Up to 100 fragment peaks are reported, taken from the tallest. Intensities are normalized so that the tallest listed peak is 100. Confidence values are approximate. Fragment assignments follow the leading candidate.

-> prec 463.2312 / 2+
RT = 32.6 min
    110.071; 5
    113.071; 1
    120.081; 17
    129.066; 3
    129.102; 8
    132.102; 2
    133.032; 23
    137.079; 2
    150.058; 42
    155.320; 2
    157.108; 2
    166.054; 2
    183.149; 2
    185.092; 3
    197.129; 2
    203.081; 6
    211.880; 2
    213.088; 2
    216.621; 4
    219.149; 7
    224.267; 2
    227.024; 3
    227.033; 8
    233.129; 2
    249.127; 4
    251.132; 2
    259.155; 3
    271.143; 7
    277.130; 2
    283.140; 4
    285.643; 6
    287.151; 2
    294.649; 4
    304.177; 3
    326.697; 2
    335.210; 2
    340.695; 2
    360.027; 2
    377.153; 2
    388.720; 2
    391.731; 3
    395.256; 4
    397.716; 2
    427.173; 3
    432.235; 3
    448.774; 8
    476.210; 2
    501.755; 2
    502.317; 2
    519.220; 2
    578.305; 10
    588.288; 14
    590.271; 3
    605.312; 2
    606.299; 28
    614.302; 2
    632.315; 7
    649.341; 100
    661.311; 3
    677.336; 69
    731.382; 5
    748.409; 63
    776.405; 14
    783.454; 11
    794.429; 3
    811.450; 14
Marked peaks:
F immonium 120.08
y1 150.06
y2 249.13
b4-H2O^2+ 251.13
b2-NH3 287.15
b5-H2O^2+ 294.65
b2 304.18
b3 432.24
a5 578.31
b5-H2O 588.29
b5 606.30
a6 649.34
b6 677.34
a7 748.41
b7 776.41
Proposed sequence: RFQSSAVM (very strong)
Mods: none
Formula: C39H64N12O12S
Calculated monoisotopic mass: 924.4487 Da
Error: -1.0 ppm
Explained intensity: 65%
Bond coverage: 5 of 7

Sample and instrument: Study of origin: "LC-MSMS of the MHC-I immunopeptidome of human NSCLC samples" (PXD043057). The material is from Homo sapiens. Sample details: material: lung tumor tissue; clinical group: non-small cell lung carcinoma; extract: MHC class I immunoprecipitation (W6/32), eluted peptides. Enzyme field: none; sample not digested. The instrument was orbitrap.